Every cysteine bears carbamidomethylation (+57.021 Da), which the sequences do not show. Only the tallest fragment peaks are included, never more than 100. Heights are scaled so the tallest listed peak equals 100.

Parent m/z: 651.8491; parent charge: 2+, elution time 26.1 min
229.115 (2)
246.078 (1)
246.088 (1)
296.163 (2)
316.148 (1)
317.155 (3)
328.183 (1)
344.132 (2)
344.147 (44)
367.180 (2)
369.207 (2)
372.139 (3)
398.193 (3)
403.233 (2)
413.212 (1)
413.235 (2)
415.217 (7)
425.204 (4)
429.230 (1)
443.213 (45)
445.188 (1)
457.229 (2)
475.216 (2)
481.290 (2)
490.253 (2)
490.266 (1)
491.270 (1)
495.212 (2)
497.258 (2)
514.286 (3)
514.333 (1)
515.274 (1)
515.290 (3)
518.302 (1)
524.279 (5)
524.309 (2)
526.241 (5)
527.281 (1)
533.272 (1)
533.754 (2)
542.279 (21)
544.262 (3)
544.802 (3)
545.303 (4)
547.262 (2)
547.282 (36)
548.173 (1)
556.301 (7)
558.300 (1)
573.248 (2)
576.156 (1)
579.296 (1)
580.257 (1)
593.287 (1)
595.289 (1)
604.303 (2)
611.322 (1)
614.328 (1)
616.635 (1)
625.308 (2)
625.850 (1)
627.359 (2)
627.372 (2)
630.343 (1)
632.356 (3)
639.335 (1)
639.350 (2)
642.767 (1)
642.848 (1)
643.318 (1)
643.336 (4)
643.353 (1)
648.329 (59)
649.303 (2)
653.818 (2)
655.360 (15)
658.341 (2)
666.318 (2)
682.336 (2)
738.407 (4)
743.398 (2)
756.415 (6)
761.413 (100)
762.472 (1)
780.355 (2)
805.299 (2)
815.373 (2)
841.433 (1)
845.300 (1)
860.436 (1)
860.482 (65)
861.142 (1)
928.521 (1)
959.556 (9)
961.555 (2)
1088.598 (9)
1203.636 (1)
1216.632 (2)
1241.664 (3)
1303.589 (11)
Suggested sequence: VDEVVITGSQ[Deamidated]VR (prob. 95%)
Modifications: deamidation on Q10
Theoretical neutral mass: 1301.6827 Da
Share of listed intensity explained: 77%
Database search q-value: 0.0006
From protein: TonB-dependent receptor (CCNA_03023, A0A0H3CAJ6)
Observed mass: 1301.684 Da
Peak labels: 403.233 -> y3 | 490.266 -> y4 | 547.282 -> y5 | 648.329 -> y6 | 761.413 -> y7 | 860.482 -> y8 | 959.556 -> y9 | 1088.598 -> y10 | 544.802 -> y10²⁺ | 1203.636 -> y11 | 344.147 -> b3 | 443.213 -> b4 | 542.279 -> b5 | 655.360 -> b6 | 756.415 -> b7 | 743.398 -> y7-H2O | 425.204 -> b4-H2O | 524.279 -> b5-H2O | 738.407 -> b7-H2O | 316.148 -> a3 | 415.217 -> a4 | 514.286 -> a5 | 627.372 -> a6 | 642.848 -> p-H2O²⁺ | 643.336 -> p-NH3²⁺ | 545.303 -> y10²⁺ isotope | 643.353 -> p-H2O²⁺ isotope

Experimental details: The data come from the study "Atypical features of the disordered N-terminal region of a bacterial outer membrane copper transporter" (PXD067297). The biological material was derived from Caulobacter vibrioides NA1000. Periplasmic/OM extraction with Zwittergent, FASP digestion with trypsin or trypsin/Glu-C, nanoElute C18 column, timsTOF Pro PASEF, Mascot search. Experimental condition: strain: NA1000; medium: PYE. The proteins had been digested by trypsin. The instrument used was timsTOF Pro.